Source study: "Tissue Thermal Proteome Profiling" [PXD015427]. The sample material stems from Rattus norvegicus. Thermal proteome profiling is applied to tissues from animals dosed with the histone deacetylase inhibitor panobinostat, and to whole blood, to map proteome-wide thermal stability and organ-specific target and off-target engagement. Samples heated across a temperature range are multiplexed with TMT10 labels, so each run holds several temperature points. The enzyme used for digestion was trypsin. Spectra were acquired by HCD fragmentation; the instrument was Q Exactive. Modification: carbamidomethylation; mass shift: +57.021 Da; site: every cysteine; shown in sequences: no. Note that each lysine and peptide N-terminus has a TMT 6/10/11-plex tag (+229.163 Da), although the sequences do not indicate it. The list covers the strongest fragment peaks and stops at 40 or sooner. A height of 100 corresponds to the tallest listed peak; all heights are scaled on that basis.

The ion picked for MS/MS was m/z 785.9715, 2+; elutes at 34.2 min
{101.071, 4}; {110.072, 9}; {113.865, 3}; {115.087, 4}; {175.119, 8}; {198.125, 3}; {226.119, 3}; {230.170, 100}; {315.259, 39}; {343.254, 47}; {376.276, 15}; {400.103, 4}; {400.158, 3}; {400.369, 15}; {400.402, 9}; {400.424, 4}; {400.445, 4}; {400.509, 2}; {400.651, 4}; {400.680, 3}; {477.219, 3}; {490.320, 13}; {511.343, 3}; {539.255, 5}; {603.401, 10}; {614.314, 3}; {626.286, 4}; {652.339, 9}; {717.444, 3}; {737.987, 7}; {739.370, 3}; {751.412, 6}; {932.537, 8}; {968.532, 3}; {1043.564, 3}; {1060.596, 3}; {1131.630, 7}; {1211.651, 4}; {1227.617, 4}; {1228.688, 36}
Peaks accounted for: 376.28 y1 | 490.32 y2 | 603.40 y3 | 717.44 y4 | 932.54 y7 | 1060.60 y8 | 1131.63 y9 | 1228.69 y10 | 343.25 b1 | 511.34 b3 | 968.53 b8 | 1043.56 y8-NH3 | 1211.65 y10-NH3 | 315.26 a1 | 101.07 Q immonium | 230.17 whole tag
Candidate peptides:
* IPAQGGTNINK, 99%
Theoretical neutral mass: 1569.9244 Da
Matched intensity: 71%
Bonds covered: 8 of 10
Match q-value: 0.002
Precursor neutral mass: 1569.928 Da